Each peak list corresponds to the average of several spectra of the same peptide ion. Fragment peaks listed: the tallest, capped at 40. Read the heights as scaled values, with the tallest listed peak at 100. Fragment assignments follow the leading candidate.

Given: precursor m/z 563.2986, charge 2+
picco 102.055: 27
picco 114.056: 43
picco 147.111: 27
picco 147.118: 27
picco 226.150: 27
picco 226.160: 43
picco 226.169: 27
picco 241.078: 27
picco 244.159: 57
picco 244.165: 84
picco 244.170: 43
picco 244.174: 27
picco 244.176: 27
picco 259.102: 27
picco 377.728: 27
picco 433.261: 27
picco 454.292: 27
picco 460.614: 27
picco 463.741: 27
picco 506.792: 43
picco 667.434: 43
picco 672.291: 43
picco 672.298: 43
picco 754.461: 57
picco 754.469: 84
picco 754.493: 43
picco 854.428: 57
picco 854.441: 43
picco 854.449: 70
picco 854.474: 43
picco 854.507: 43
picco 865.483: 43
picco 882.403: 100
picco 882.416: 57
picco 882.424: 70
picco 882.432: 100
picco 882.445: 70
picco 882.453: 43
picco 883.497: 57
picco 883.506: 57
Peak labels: y1 +K (147.111) | y2 +P (244.165) | y4 +PL (454.292) | y6 +GR (667.434) | y7 +S (754.461) | y7²⁺ (377.728) | y8 +E (883.497) | y9²⁺ +E (506.792) | b1 +[Acetyl]-A (114.056) | b6 (672.298) | b8 +PL (882.432) | y8-H2O (865.483) | y8-H2O²⁺ (433.261) | a8 (854.441) | immonium E (102.055)
Assignment: [Acetyl]-AEESGRPLPK (confidence 99%)
Modified residues: acetylation on the N-terminus
Monoisotopic mass: 1124.5826 Da
Share of listed intensity explained: 37%
Bonds covered: 7 of 9

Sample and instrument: The sample comes from Zea mays. MS2 fragmentation method: CID.